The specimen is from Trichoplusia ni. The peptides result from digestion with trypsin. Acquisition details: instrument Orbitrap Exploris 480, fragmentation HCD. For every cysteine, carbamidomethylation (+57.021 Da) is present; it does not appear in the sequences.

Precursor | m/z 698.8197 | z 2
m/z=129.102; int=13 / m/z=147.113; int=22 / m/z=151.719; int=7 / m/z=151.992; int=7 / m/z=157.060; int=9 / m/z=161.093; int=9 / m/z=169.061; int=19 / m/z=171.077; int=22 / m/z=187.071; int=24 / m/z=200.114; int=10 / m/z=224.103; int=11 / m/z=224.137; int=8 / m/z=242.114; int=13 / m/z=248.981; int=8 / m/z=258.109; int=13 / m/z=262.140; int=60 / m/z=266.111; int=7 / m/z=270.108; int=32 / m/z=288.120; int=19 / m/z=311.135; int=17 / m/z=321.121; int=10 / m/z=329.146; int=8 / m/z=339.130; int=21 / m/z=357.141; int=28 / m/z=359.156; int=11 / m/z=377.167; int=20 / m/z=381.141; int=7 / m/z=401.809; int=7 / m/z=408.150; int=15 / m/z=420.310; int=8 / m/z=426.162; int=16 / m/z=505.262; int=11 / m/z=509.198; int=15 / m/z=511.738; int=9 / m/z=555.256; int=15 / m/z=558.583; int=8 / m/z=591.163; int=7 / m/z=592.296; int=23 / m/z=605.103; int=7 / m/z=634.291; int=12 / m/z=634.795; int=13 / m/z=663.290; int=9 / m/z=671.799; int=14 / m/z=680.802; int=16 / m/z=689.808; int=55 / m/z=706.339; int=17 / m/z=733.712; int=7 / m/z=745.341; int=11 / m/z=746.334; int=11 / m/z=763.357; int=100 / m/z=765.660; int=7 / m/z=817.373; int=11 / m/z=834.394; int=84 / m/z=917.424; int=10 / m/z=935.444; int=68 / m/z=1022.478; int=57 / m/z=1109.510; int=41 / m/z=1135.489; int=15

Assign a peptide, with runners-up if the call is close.
* EGTSSTAGNSKDDK, probability 90%

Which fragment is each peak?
[(147.113, "y1 +K"), (262.140, "y2 +D"), (377.167, "y3 +D"), (505.262, "y4 +K"), (592.296, "y5 +S"), (706.339, "y6 +N"), (763.357, "y7 +G"), (834.394, "y8 +A"), (935.444, "y9 +T"), (1022.478, "y10 +S"), (511.738, "y10++"), (1109.510, "y11 +S"), (555.256, "y11++"), (634.291, "y13++ +GT"), (187.071, "b2 +EG"), (288.120, "b3 +T"), (1135.489, "b12"), (129.102, "y1-H2O"), (359.156, "y3-H2O"), (745.341, "y7-H2O"), (746.334, "y7-NH3"), (817.373, "y8-NH3"), (917.424, "y9-H2O"), (169.061, "b2-H2O"), (270.108, "b3-H2O"), (357.141, "b4-H2O"), (689.808, "precursor-H2O++"), (634.795, "y13++ isotope")]

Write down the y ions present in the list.
y1, y2, y3, y4, y5, y6, y7, y8, y9, y10, y11 and y13.

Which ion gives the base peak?
The annotation at m/z 763.357 is y7, which stands for the last 7 residues (GNSKDDK), charge 1+.

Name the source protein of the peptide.
26S proteasome non-ATPase regulatory subunit 2 (LOC113499000, A0A7E5W4C9), residues 625 to 638.